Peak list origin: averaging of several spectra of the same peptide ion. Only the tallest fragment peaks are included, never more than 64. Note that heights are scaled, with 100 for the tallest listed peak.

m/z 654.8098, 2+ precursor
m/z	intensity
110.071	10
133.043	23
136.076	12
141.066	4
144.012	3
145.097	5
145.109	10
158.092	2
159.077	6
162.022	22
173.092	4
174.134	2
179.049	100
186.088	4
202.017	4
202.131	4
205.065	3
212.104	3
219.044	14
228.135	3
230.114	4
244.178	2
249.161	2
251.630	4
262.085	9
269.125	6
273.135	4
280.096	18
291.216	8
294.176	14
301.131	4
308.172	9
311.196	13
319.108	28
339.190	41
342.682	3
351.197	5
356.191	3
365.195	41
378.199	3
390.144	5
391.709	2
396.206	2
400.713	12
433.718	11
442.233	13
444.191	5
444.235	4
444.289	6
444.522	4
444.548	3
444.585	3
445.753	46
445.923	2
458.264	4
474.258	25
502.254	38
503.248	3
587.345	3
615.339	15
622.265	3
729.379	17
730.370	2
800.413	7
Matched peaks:
179.049 → y1
280.096 → y2
202.131 → b1
339.190 → b2
502.254 → b3
615.339 → b4
729.379 → b5
365.195 → b5++
800.413 → b6
400.713 → b6++
262.085 → y2-H2O
319.108 → y3-H2O
390.144 → y4-H2O
356.191 → b5-H2O++
391.709 → b6-H2O++
442.233 → b7-H2O++
174.134 → a1
311.196 → a2
474.258 → a3
587.345 → a4
141.066 → int(GT-H2O)
145.097 → int(AT-CO)
158.092 → int(NA-CO)
159.077 → int(GT)
173.092 → int(AT)
186.088 → int(NA)
212.104 → int(TAG-H2O)
228.135 → int(LN)
230.114 → int(TAG)
273.135 → int(HY-CO)
301.131 → int(HY)
110.071 → Imm-H
133.043 → Imm-C(cam)
136.076 → Imm-Y
145.109 → intact tag
730.370 → b5 13C
Best candidate: [+144.1021]-GHYLNATAGTC[+57.0215]
Confidence: 99%
Elemental formula: C52[13C]3H85N16[15N]O18S
Matched intensity: 71%
Backbone bonds with an ion: 8 of 10
Order not fixed by the main ion series: T7-G9

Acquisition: Sampled organism(s): Arabidopsis thaliana. The fragments were produced by HCD.